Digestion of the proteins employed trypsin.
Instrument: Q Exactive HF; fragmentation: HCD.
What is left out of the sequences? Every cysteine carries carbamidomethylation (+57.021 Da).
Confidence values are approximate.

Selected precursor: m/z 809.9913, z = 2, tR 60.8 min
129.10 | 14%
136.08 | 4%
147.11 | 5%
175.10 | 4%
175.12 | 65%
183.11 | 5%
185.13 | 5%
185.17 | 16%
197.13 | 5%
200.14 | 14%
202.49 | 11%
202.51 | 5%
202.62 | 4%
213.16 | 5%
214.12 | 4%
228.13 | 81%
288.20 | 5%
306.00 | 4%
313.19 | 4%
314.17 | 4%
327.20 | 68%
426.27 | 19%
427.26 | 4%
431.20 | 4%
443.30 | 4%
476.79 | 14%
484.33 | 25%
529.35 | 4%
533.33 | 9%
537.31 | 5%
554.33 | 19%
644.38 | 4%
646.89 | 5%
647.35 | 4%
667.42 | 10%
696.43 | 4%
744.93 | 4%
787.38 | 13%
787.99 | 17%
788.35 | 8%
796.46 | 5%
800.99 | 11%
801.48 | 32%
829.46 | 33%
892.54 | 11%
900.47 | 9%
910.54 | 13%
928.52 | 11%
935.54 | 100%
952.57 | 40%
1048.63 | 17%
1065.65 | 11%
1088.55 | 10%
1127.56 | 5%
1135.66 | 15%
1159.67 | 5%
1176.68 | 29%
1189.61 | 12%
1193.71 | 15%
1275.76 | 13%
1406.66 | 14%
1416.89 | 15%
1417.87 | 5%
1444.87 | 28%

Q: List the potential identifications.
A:
* LNVVQIPTNRPVIR, probability 99%

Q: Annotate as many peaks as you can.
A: [(935.54, "y8-NH3"), (228.13, "b2"), (327.20, "b3"), (175.12, "y1"), (952.57, "y8"), (801.48, "parent-NH3 2+"), (1176.68, "y10-NH3"), (1444.87, "b13"), (484.33, "y4"), (554.33, "b5"), (426.27, "b4"), (1048.63, "y9-NH3"), (185.17, "internal VI-CO"), (1135.66, "b10"), (1193.71, "y10"), (200.14, "a2"), (476.79, "y8 2+"), (1275.76, "y11-NH3"), (1065.65, "y9"), (800.99, "parent-H2O 2+"), (667.42, "b6"), (533.33, "y9 2+"), (197.13, "internal PV"), (537.31, "b5-NH3"), (213.16, "internal VI"), (646.89, "y11 2+"), (288.20, "y2"), (313.19, "internal NVV"), (696.43, "y12 2+"), (744.93, "y13-NH3 2+"), (214.12, "internal NV")]

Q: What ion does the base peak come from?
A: Identity of m/z 935.54: y8-NH3 - the last 8 residues (PTNRPVIR), charge 1+ after loss of ammonia.